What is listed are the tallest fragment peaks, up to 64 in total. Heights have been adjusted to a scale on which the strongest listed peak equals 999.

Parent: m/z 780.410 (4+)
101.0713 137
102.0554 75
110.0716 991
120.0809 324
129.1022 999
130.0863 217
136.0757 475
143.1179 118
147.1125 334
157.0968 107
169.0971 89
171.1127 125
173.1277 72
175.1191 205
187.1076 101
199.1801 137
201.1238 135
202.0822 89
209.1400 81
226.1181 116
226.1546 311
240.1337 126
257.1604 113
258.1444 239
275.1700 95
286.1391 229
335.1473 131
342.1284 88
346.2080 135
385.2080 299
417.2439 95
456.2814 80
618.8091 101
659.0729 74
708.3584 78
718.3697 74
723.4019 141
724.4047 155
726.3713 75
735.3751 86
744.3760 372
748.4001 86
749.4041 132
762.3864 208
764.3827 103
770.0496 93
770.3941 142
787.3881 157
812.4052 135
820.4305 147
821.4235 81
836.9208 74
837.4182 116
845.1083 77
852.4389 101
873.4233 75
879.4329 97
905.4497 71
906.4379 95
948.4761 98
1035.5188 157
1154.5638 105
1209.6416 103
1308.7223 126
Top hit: VGLDVTPKPTSNVHVSVAGSHSQAANFAAQK selected as M+1 - fairly confident
Theoretical neutral mass: 3116.6003 Da; Share of listed intensity explained: 62%; Backbone bonds with an ion: 14 of 30; Precursor neutral mass: 3117.611 Da (M+1 peak)
Peaks accounted for: [(101.0713, "immonium Q"), (110.0716, "immonium H"), (120.0809, "immonium F"), (129.1022, "a2"), (130.0863, "y1-NH3"), (143.1179, "int. GL-CO"), (147.1125, "y1"), (157.0968, "b2"), (169.0971, "int. VS-H2O"), (171.1127, "int. GL"), (173.1277, "int. VT-CO"), (187.1076, "int. VS"), (201.1238, "int. VT"), (202.0822, "int. SN"), (226.1546, "int. PK"), (257.1604, "y2-H2O"), (258.1444, "y2-NH3"), (275.1700, "y2"), (286.1391, "int. GLD"), (346.2080, "y3"), (385.2080, "b4"), (417.2439, "y4"), (770.0496, "y23 3+"), (787.3881, "y16 2+"), (820.4305, "y8"), (836.9208, "y17 2+"), (837.4182, "y17 2+ M+1"), (845.1083, "y25 3+"), (905.4497, "y18 2+"), (1035.5188, "y10"), (1154.5638, "y23 2+"), (1209.6416, "b12"), (1308.7223, "b13")]

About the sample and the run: Source organism: Homo sapiens. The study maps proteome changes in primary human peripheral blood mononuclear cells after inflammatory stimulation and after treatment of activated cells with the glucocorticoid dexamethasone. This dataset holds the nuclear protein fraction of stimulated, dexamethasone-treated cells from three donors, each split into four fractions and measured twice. Recorded for this sample: material: peripheral blood mononuclear cells; treatment: inflammatory stimulation plus dexamethasone; extract: nuclear proteins; method: Q Exactive LC-MS/MS. The peptides come from proteins digested with trypsin. The data were collected using HCD fragmentation.